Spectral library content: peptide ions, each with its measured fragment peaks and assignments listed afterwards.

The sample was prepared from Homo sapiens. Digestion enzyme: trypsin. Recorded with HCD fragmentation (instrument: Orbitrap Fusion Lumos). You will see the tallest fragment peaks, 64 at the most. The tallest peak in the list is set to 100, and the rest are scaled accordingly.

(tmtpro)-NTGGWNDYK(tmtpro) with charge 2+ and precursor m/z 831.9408
-----
138.055 / 1
154.150 / 1
178.408 / 100
179.169 / 1
199.788 / 1
230.170 / 7
232.177 / 1
233.180 / 3
238.140 / 1
305.214 / 6 <cleaved tag>
323.225 / 1
388.288 / 2
419.257 / 9 <b1>
434.257 / 1
438.446 / 1
451.320 / 10 <y1>
492.310 / 2 <a2>
520.305 / 4 <b2>
545.492 / 1
549.653 / 1
553.787 / 1
577.327 / 4 <b3>
614.383 / 15 <y2>
634.348 / 5 <b4>
729.409 / 4 <y3>
792.431 / 3 <a5>
800.445 / 2
820.428 / 4 <b5>
821.429 / 4
823.434 / 4 <prec-NH3^2+>
823.929 / 6 <prec-NH3^2+ 13C>
826.430 / 1 <y4-NH3>
843.452 / 5 <y4>
929.385 / 3
934.472 / 4 <b6>
935.473 / 4 <b6 13C>
1029.529 / 2 <y5>
1030.532 / 2 <y5 13C>
1033.471 / 2
1049.495 / 11 <b7>
1050.499 / 17
1087.554 / 3
1143.569 / 1 <y7>
1144.576 / 7
1212.559 / 2 <b8>
1213.561 / 6
1230.573 / 1
1245.623 / 5
1342.637 / 2
1359.667 / 6
1416.680 / 2
1431.697 / 3
1434.709 / 4
1484.720 / 3
1485.717 / 6
1488.724 / 3
1489.724 / 4
1490.734 / 6
1501.744 / 7
1502.739 / 25
1503.738 / 25
1506.749 / 14
1507.751 / 20
1508.755 / 24
-----
Est. probability: 0.99